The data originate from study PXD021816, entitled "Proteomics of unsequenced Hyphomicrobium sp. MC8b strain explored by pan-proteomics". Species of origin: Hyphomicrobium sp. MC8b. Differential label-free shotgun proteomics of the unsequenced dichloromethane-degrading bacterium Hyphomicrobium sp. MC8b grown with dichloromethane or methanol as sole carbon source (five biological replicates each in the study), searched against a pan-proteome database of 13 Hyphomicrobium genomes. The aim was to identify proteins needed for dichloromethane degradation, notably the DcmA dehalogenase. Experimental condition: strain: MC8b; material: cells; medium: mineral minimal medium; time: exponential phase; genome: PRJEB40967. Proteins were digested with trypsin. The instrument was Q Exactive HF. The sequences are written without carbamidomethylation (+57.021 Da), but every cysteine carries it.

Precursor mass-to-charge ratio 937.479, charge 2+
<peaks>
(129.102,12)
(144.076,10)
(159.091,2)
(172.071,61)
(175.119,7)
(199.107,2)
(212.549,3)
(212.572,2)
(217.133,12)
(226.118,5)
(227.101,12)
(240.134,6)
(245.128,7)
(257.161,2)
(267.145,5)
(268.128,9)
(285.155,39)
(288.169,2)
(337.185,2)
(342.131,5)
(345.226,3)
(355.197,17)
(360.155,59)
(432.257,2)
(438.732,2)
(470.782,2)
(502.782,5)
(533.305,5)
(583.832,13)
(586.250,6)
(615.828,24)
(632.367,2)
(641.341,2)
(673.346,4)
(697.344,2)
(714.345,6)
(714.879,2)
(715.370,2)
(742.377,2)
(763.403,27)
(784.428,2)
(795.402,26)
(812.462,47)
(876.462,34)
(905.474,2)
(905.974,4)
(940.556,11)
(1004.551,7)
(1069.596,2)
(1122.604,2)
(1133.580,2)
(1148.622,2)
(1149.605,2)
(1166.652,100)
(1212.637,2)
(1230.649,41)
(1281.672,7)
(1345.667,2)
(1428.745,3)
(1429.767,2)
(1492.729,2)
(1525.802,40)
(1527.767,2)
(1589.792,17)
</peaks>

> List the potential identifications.
NGIPFDPEKPM[+15.9949]VTSGIR
Confidence in the match: 99%

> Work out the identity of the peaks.
y1 +R: 175.119
y3 +GI: 345.226
y4 +S: 432.257
y5 +T: 533.305
y6 +V: 632.367
y8 +PM[+15.9949]: 876.462
y8++: 438.732
y9 +K: 1004.551
y9++: 502.782
y10 +E: 1133.580
y11 +P: 1230.649
y11++: 615.828
y12 +D: 1345.667
y12++: 673.346
y13 +F: 1492.729
y14 +P: 1589.792
y14++: 795.402
b2 +NG: 172.071
b3 +I: 285.155
y8-CH4SO: 812.462
y9-CH4SO: 940.556
y9-CH4SO++: 470.782
y10-CH4SO: 1069.596
y11-CH4SO: 1166.652
y11-H2O: 1212.637
y11-CH4SO++: 583.832
y12-CH4SO: 1281.672
y12-CH4SO++: 641.341
y13-CH4SO: 1428.745
y14-CH4SO: 1525.802
y14-CH4SO++: 763.403
b3-H2O: 267.145
b3-NH3: 268.128
a2: 144.076
a3: 257.161
precursor-CH4SO++: 905.474
internal PE-CO: 199.107
internal PF-CO: 217.133
internal PE: 227.101
internal PF: 245.128
internal PEK-H2O: 337.185
internal DPE: 342.131
internal PEK: 355.197
internal PFD: 360.155
internal PFDPE: 586.250
internal PFDPEK: 714.345
precursor-CH4SO++ isotope: 905.974

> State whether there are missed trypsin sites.
There are none.

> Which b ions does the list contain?
b2 and b3.